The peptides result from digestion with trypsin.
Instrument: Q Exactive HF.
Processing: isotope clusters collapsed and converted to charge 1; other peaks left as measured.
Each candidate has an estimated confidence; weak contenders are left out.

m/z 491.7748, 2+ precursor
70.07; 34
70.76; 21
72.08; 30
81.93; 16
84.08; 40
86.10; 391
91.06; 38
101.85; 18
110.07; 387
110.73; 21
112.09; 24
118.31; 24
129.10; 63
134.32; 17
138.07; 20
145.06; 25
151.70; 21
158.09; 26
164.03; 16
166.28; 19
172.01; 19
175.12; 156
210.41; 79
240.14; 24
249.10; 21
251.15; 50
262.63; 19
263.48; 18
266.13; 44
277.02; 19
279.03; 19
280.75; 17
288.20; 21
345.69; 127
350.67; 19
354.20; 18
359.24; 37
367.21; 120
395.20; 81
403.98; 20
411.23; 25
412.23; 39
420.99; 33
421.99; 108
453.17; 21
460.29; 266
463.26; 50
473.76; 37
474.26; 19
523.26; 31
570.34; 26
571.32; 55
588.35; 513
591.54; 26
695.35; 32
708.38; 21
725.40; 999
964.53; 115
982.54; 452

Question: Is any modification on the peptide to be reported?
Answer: None to report.

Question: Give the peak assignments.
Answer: 86.10: imm(L/I); 110.07: imm(H); 112.09: imm(R-NH3); 145.06: b2; 158.09: y1-NH3; 175.12: y1; 240.14: b3-H2O; 251.15: int. LH; 266.13: int. HQ; 288.20: y2; 354.20: y6-H2O 2+; 359.24: y3; 367.21: a4; 395.20: b4; 411.23: y7-NH3 2+; 460.29: y4; 463.26: y8 2+; 523.26: b5; 570.34: y5-H2O; 571.32: y5-NH3; 588.35: y5; 695.35: b7; 708.38: y6-NH3; 725.40: y6; 982.54: parent

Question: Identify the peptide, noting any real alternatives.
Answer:
1. GSLHQTAIR [0.99]

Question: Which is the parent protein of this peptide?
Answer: Ammonia monooxygenase, subunit C (amoC6, A0A060HNS7), residues 42 to 50 (not unique: other genes encoding it, 1).

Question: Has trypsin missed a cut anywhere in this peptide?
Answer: Missed sites: 0.

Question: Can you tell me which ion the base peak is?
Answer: Peak at m/z 725.40, assigned y6: the last 6 residues (HQTAIR), charge 1+.

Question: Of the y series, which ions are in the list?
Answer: y1, y2, y3, y4, y5, y6 and y8.